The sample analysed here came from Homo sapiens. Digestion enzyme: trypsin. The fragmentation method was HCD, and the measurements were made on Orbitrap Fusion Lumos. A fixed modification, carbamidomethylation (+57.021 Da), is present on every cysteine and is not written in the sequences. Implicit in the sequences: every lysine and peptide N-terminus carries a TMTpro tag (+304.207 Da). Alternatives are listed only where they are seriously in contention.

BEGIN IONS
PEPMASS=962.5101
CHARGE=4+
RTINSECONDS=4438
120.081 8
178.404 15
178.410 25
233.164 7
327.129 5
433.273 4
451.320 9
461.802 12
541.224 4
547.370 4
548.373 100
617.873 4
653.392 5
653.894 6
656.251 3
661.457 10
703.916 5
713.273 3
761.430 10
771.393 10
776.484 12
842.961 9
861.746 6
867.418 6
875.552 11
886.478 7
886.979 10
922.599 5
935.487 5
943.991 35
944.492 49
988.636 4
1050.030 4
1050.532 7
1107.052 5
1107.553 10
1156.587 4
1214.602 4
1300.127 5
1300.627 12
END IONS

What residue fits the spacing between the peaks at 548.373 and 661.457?
Observed difference: 113.084. Matching residue: leucine or isoleucine (L/I). Residue mass: 113.084.

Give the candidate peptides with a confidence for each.
QGKPQSATDYSDPDNVDDGLFIVDIPK
P(correct): 0.99

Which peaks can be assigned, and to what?
120.081	imm. F
327.129	PDN internal
433.273	b1
451.320	y1
461.802	b3++
541.224	PDNVD internal
548.373	y2
617.873	b6++
653.392	b7++
653.894	b7++ isotope
656.251	PDNVDD internal
661.457	y3
703.916	b8++
761.430	b9++
776.484	y4
842.961	b10++
875.552	y5
886.478	b11++
886.979	b11++ isotope
922.599	b3
943.991	b12++
944.492	b12++ isotope
988.636	y6
1050.030	b14++
1050.532	b14++ isotope
1107.052	b15++
1107.553	b15++ isotope
1156.587	b16++
1300.127	b19++
1300.627	b19++ isotope